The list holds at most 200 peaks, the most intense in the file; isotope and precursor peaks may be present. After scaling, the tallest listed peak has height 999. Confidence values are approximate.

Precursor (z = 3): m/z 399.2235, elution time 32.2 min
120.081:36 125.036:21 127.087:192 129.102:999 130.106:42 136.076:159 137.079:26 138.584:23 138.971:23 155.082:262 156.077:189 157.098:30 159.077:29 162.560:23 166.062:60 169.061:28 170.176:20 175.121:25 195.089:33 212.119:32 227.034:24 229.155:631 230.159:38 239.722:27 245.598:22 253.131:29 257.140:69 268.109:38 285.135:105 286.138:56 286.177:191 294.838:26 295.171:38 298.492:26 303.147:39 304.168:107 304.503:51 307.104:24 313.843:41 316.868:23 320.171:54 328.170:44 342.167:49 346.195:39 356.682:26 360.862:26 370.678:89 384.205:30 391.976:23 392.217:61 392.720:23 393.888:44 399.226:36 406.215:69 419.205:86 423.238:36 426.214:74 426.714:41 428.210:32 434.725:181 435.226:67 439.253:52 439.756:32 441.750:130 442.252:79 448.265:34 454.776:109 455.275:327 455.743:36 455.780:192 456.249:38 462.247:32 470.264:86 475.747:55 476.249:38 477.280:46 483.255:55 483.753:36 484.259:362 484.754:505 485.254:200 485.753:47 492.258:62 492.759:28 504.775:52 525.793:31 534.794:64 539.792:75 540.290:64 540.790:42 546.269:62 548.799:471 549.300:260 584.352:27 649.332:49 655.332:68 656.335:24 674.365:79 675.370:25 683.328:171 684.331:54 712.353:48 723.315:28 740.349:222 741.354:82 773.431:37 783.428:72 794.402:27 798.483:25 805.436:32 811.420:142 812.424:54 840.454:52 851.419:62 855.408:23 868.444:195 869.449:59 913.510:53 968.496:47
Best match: VKYRPEHGPL
Probability: 0.99
Error: -1.9 ppm
Explained intensity: 34%
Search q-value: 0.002
Precursor neutral mass: 1194.649 Da
Cleavage: one end was not made by the enzyme
Fragment ions:
y2 +PL	229.155
y3 +G	286.177
y4 +H	423.238
y4(2+)	212.119
y6 +PE	649.332
y7 +R	805.436
y8 +Y	968.496
y8(2+)	484.754
y9(2+) +K	548.799
b6	773.431
b8(2+) +HG	484.259
y9-H2O(2+)	539.792
b8-NH3(2+)	475.747
p(3+)	399.226
internal KYR	448.265
internal YRPE	546.269
immonium Y	136.076
immonium Y M+1	137.079
y2 M+1	230.159
b8-NH3(2+) M+1	476.249
y8(2+) M+1	485.254
y8(2+) M+2	485.753
y9-H2O(2+) M+1	540.290
y9-H2O(2+) M+2	540.790
y9(2+) M+1	549.300

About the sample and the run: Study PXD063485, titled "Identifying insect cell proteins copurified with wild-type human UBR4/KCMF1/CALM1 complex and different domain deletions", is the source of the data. Sample organism: Trichoplusia ni. Sample details: strain: High Five cells; material: purified recombinant human UBR4/KCMF1/CALM1 complex with copurified insect proteins; extract: HisTrap affinity and size-exclusion purification. Proteins were digested with Asp-N. Which instrument and fragmentation? Orbitrap Exploris 480 and HCD.